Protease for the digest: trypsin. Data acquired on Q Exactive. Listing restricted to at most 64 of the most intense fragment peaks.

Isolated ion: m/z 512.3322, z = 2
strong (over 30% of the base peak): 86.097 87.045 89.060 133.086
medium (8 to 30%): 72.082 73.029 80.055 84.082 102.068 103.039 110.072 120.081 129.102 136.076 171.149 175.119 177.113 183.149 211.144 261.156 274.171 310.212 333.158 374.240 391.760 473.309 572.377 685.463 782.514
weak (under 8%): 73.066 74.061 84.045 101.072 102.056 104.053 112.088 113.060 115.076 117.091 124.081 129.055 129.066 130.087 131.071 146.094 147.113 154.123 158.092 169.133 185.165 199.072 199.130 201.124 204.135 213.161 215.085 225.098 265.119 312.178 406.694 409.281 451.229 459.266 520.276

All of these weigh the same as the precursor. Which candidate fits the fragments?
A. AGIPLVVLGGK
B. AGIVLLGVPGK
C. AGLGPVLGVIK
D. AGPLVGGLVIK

Final answer: A, AGIPLVVLGGK. A count of matched b and y ions gives 10 for A, 5 for B, 4 for C and 3 for D.

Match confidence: 99%
Peaks accounted for:
m/z 72.082: imm(V)
m/z 84.082: imm(K-NH3)
m/z 86.097: imm(L/I)
m/z 101.072: a2+
m/z 129.066: b2+
m/z 129.102: y1-H2O+
m/z 130.087: y1-NH3+
m/z 147.113: y1+
m/z 204.135: y2+
m/z 261.156: y3+
m/z 310.212: PLV internal
m/z 374.240: y4+
m/z 391.760: y8++
m/z 409.281: PLVV internal
m/z 473.309: y5+
m/z 572.377: y6+
m/z 685.463: y7+
m/z 782.514: y8+